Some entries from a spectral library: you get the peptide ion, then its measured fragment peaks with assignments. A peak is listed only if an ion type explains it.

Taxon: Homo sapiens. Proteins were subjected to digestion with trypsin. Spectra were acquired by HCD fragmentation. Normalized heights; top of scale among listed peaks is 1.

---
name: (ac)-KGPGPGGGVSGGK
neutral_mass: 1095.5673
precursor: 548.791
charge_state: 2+
x: [127.086,129.102,143.118,155.081,200.139,204.134,228.135,261.155,307.177,325.187,348.188,354.214,358.191,382.209,386.703,435.227,539.783,561.293,618.321,632.322,715.375,772.394,869.448,926.473]
rel: [0.066,0.060,0.256,0.205,0.192,0.031,0.433,0.152,0.060,0.159,0.282,0.156,0.437,0.128,0.063,0.680,0.061,0.191,0.228,0.050,1.000,0.598,0.997,0.349]
ann: ["internal-GP-28","y1-18","a1","internal-GP","a2","y2","b2","y3","b3-18","b3","y4","a4","y9(2+)","b4","y10(2+)","y11(2+)","precursor-18(2+)","y7","y8","b8-18","y9","y10","y11","y12"]
How sure: fairly confident, 95%
Runners-up: K(ac)GPGPGGGVSGGK, doubtful, 5%